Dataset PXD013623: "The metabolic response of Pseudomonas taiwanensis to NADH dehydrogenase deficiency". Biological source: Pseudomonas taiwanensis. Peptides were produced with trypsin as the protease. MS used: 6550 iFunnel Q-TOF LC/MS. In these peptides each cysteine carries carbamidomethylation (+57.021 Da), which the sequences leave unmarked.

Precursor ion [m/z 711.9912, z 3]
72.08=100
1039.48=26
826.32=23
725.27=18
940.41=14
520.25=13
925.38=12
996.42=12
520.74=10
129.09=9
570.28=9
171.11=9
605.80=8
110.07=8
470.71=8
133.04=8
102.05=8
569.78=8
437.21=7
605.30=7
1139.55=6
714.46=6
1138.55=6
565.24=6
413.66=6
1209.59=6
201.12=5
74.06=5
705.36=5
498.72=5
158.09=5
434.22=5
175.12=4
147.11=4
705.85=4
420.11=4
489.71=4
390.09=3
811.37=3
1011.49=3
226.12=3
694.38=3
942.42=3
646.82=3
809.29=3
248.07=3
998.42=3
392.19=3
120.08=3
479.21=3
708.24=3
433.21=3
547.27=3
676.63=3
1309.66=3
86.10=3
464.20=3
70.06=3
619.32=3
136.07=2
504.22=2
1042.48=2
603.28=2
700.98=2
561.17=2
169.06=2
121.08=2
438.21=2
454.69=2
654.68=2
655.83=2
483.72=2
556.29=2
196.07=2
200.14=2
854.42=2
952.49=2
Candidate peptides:
#1 EGIHPNYEVVAVTCSCGNK (confidence 0.65)
#2 ADIHPNYEVVAVTCSCGNK (confidence 0.25)
More than one peptide fits the precursor and some of the fragments.
Matched peaks, taking the likeliest candidate:
mz,ion
70.06,imm. P
72.08,imm. V
74.06,y1 2+
86.10,imm. L/I
102.05,a1
110.07,imm. H
133.04,imm. C(cam)
136.07,imm. Y
147.11,y1
169.06,b2-H2O
171.11,internal GI
201.12,internal VT
248.07,internal CS
413.66,y7 2+
437.21,b4
454.69,y8-NH3 2+
470.71,b8 2+
489.71,y9-H2O 2+
498.72,y9 2+
520.25,b9 2+
565.24,y5
569.78,b10 2+
570.28,b10 2+ isotope
603.28,internal PNYEV
605.30,b11 2+
605.80,b11 2+ isotope
705.36,b13 2+
708.24,y6-NH3
725.27,y6
809.29,y7-NH3
811.37,b7
826.32,y7
925.38,y8
940.41,b8
996.42,y9
1011.49,a9
1039.48,b9
1138.55,b10
1139.55,b10 isotope
1209.59,b11